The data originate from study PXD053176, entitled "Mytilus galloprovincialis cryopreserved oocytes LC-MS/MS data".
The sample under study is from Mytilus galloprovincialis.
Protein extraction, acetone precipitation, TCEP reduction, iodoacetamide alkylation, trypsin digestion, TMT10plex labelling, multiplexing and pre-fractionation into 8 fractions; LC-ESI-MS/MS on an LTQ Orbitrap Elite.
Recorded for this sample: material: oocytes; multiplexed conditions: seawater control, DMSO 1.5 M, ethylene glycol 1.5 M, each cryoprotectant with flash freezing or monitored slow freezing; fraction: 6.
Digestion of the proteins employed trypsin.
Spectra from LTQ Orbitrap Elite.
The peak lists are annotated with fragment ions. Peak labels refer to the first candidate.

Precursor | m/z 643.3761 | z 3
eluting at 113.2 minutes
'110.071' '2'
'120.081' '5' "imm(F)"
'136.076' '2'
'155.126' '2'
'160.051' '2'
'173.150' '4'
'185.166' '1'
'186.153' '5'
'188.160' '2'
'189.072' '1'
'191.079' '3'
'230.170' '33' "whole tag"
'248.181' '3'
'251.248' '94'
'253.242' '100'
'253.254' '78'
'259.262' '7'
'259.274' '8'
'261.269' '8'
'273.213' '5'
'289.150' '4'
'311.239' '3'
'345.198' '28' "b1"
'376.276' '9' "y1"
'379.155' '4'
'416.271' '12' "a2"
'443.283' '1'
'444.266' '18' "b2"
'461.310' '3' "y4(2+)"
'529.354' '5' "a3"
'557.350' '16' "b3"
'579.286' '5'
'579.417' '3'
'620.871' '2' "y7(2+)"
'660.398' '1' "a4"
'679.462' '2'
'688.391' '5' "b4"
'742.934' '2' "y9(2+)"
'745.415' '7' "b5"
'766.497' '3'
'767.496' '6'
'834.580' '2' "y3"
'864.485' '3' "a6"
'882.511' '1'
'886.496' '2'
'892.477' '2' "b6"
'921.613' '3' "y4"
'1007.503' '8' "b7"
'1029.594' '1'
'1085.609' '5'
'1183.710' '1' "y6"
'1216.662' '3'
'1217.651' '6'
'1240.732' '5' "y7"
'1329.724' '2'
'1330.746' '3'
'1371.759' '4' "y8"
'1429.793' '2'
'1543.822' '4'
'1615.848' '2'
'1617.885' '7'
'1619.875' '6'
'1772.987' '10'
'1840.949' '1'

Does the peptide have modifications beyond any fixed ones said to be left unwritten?
Yes. Modification list: a TMT 6/10/11-plex tag on the N-terminus, a TMT 6/10/11-plex tag on K10 and a TMT 6/10/11-plex tag on K11.

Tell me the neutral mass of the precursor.
It is 1927.106 Da, since (m/z − 1.00728) × 3 gives that value.

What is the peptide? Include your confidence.
(tmt)-DVIMGFDSTK(tmt)K(tmt) - secure

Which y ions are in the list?
y1, y3, y4, y6, y7, y8 and y9.